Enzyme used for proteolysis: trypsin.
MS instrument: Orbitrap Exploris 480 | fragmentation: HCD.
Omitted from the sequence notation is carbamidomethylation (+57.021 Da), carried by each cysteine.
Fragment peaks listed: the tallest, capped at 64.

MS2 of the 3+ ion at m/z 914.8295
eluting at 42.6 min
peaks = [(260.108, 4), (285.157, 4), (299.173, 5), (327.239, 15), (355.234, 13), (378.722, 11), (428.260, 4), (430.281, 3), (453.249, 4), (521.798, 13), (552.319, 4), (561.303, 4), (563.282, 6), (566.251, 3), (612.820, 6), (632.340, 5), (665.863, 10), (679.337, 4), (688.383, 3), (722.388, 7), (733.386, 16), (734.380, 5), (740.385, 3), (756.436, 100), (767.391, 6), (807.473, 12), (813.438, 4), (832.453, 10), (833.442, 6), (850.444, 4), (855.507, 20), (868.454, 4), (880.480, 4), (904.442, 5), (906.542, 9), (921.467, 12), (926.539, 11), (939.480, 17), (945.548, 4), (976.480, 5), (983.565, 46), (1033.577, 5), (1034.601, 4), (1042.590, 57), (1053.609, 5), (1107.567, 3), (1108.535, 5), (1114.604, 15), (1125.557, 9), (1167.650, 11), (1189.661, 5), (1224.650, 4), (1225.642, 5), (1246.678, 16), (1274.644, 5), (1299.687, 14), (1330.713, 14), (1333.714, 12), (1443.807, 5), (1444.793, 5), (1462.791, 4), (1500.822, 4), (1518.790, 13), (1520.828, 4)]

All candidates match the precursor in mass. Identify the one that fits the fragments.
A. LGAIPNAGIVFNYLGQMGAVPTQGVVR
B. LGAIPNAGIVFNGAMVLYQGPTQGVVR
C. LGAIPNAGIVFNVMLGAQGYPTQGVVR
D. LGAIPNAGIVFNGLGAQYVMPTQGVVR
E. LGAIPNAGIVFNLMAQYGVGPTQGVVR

A, peptide LGAIPNAGIVFNYLGQMGAVPTQGVVR.

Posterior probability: 99%
Fragment matches:
756.436 y7
983.565 y10
855.507 y8
327.239 a4
1114.604 y11
1330.713 b13
1299.687 y13
355.234 b4
807.473 b9
378.722 y7^2
926.539 y9
1167.650 b12
906.542 b10
299.173 LGQ internal
1225.642 y12-NH3
1443.807 b14
1053.609 b11
1224.650 y12-H2O
285.157 QGV internal
260.108 QM internal
453.249 PNAGI internal
1500.822 b15
428.260 y8^2
430.281 y4